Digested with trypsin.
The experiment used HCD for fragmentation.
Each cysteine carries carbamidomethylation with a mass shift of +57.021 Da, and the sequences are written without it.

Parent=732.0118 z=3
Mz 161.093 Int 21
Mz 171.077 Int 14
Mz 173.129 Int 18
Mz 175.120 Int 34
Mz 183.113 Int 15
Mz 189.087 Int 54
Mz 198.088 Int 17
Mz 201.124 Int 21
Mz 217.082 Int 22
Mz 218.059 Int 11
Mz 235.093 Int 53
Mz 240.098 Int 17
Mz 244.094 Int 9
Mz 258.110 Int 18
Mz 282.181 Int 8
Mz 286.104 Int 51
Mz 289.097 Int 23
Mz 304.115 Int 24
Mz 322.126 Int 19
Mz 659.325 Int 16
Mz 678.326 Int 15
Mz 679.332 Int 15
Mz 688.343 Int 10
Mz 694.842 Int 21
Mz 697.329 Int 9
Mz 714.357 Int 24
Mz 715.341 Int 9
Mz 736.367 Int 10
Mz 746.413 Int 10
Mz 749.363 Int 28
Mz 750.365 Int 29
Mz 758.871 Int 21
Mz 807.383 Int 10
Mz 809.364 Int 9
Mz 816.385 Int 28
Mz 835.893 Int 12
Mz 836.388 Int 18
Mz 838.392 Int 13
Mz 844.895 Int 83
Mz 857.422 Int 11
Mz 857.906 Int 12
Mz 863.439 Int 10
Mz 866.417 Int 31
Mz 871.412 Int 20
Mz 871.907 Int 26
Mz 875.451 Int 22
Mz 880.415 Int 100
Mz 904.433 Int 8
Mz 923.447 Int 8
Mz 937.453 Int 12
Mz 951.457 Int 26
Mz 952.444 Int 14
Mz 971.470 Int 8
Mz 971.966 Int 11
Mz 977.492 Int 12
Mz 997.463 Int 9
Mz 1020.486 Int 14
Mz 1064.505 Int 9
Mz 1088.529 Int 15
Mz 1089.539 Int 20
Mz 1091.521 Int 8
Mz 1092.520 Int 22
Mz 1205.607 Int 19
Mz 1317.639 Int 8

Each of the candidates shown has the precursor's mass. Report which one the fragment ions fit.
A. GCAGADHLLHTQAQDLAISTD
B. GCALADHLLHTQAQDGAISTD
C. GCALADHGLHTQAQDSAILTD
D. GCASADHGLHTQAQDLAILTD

Selected: B, GCALADHLLHTQAQDGAISTD. Totals of matched b and y ions: 6 for A, 13 for B, 3 for C and 3 for D.

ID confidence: 0.99
Peak assignments:
235.09 y(2)
322.13 y(3)
218.06 b(2)
289.10 b(3)
838.39 b(8)
1088.53 b(10)
1317.64 b(12)
659.33 b(12)++
694.84 b(13)++
758.87 b(14)++
816.39 b(15)++
844.90 b(16)++
880.42 b(17)++
217.08 y(2)-H2O
304.12 y(3)-H2O
750.37 b(14)-NH3++
807.38 b(15)-H2O++
835.89 b(16)-H2O++
836.39 b(16)-NH3++
871.41 b(17)-H2O++
871.91 b(17)-NH3++
971.47 b(19)-H2O++
971.97 b(19)-NH3++
161.09 internal ST-CO
171.08 internal ST-H2O
173.13 internal IS-CO
183.11 internal IS-H2O
189.09 internal ST
201.12 internal IS
244.09 internal QD
1089.54 b(10) isotope